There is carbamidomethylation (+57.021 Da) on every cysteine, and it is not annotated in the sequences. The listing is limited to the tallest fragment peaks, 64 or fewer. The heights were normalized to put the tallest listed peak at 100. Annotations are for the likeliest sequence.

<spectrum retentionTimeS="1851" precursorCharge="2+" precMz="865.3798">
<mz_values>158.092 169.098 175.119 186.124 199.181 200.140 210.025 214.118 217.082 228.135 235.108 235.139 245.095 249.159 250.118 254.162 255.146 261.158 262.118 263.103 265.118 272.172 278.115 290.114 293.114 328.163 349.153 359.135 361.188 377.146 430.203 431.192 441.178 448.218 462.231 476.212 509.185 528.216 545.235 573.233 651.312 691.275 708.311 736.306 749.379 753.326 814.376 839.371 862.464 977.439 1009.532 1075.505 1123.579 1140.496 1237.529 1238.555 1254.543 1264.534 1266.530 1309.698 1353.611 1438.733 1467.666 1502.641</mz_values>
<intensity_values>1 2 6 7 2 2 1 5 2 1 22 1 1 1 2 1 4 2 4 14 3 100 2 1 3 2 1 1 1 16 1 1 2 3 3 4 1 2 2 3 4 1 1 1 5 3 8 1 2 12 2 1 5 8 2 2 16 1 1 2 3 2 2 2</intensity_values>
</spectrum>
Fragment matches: 175.119 [y1], 272.172 [y2], 651.312 [y5], 814.376 [y6], 977.439 [y7], 1140.496 [y8], 1254.543 [y9], 1353.611 [y10], 1467.666 [y11], 263.103 [b2], 377.146 [b3], 476.212 [b4], 753.326 [b6], 158.092 [y1-NH3], 254.162 [y2-H2O], 255.146 [y2-NH3], 1237.529 [y9-NH3], 245.095 [b2-H2O], 359.135 [b3-H2O], 573.233 [b5-NH3], 235.108 [a2], 349.153 [a3], 448.218 [a4], 186.124 [internal-NV-CO], 214.118 [internal-NV], 250.118 [internal-NY-CO], 262.118 [internal-FN], 265.118 [internal-YT], 278.115 [internal-NY], 328.163 [internal-NVN], 361.188 [internal-FNV], 441.178 [internal-NYY]
Ranked matches: {"DFNVNYYYTYDPR": "high"}
Elemental formula: C81H104N18O25 | Matched intensity: 82% | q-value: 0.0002 | Neutral mass: 1728.745 Da

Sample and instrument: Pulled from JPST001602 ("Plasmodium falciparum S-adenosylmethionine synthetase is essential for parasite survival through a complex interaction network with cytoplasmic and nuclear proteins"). Conditions of this sample: organism: Plasmodium falciparum; strain: NF54; extract: streptavidin pull-down of biotinylated proteins; method: nanoLC-MS/MS Orbitrap Exploris 480 DDA positive mode. Digestion protease: trypsin. Fragmentation | HCD.